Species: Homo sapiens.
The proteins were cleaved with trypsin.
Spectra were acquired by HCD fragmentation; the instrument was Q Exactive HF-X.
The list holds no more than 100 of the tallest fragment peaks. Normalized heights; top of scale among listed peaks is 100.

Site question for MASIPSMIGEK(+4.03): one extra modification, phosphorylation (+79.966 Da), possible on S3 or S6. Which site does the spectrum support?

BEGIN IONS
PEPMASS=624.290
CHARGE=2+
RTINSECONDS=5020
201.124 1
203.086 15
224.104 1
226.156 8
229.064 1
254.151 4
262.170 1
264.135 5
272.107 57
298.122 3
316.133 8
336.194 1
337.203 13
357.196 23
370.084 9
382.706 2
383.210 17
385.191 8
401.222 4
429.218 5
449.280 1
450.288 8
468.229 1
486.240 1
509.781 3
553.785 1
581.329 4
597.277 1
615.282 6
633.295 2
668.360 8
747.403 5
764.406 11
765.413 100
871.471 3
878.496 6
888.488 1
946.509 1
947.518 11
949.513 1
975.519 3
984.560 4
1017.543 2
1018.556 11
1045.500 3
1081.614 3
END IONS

Localized to S3: MAS(+79.97)IPSMIGEK(+4.03). The observation of b3 at 370.084, y7++ at 383.210 and y7 at 765.413 is consistent with S3 and inconsistent with S6.

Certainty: near certain
Peaks accounted for: 203.09: b2; 262.17: y2-H2O; 272.11: b3-H3PO4; 298.12: int(PSM-H2O); 316.13: int(PSM); 337.20: y3; 370.08: b3; 383.21: y7++; 385.19: b4-H3PO4; 429.22: int(IPSM); 450.29: y4; 486.24: int(PSMIG); 509.78: y10-H3PO4++; 581.33: y5; 615.28: precursor-H2O++; 668.36: y6; 747.40: y7-H2O; 765.41: y7; 878.50: y8; 947.52: y9-H3PO4; 1018.56: y10-H3PO4; 1045.50: y9